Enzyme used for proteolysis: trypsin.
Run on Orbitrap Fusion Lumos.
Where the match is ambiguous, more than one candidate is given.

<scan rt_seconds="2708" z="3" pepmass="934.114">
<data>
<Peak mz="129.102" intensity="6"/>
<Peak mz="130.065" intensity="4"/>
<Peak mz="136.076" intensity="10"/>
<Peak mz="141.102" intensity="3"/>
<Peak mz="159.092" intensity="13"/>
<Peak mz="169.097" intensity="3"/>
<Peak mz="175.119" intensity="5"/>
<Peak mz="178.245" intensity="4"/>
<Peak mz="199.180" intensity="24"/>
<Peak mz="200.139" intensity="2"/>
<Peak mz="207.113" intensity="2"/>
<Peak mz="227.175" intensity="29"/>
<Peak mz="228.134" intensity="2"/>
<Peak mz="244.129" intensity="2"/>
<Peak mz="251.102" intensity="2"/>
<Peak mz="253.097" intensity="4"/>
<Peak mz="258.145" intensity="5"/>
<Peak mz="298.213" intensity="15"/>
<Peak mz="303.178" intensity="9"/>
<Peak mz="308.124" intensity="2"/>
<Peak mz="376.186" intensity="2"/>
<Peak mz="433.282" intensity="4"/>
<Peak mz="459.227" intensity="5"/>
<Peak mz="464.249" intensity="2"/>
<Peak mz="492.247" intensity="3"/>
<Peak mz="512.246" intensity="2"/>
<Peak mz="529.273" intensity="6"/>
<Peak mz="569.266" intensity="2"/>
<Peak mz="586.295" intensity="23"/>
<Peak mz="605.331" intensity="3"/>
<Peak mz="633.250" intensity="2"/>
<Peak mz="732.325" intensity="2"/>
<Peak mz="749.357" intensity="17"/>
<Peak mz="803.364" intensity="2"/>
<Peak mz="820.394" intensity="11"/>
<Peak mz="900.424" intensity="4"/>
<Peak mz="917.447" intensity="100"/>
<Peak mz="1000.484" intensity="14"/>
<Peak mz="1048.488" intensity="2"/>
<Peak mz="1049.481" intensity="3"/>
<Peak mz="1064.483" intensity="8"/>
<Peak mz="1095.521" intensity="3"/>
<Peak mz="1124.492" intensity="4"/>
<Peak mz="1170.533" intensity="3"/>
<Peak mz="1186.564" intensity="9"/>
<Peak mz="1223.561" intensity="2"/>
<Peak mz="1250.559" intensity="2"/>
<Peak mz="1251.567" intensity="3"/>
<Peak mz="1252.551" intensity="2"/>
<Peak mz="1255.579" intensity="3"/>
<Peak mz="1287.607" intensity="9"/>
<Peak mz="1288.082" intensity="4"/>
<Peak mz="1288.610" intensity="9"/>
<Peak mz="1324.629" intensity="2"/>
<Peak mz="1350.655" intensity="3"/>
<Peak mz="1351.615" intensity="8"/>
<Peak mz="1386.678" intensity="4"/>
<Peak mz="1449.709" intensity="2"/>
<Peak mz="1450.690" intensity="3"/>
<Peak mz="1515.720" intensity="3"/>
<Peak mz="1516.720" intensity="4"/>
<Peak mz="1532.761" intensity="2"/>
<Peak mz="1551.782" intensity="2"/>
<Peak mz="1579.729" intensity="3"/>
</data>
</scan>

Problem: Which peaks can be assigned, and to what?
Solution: 175.12 y1, 303.18 y2, 529.27 y4, 586.30 y5, 749.36 y6, 820.39 y7, 917.45 y8, 459.23 y8^2+, 1064.48 y9, 1250.56 y10, 1351.62 y11, 1450.69 y12, 1579.73 y13, 1170.53 y20^2+, 227.18 b2, 298.21 b3, 605.33 b6, 1350.66 b12, 512.25 y4-NH3, 569.27 y5-NH3, 732.33 y6-NH3, 803.36 y7-NH3, 900.42 y8-NH3, 1000.48 y9-CH4SO, 1186.56 y10-CH4SO, 1287.61 y11-CH4SO, 1386.68 y12-CH4SO, 1515.72 y13-CH4SO, 1532.76 b14-H2O, 199.18 a2, 141.10 int PA-CO, 169.10 int PA, 244.13 int DK, 251.10 int YS, 258.15 int KE, 308.12 int YSG, 136.08 immonium Y, 159.09 immonium W, 1251.57 y10 iso1, 1288.61 y11-CH4SO iso1, 1516.72 y13-CH4SO iso1

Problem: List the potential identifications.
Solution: ILAYSGLMEDKEVTWM[Oxidation]PAYGPEQR
ID confidence: firm
Close rivals: none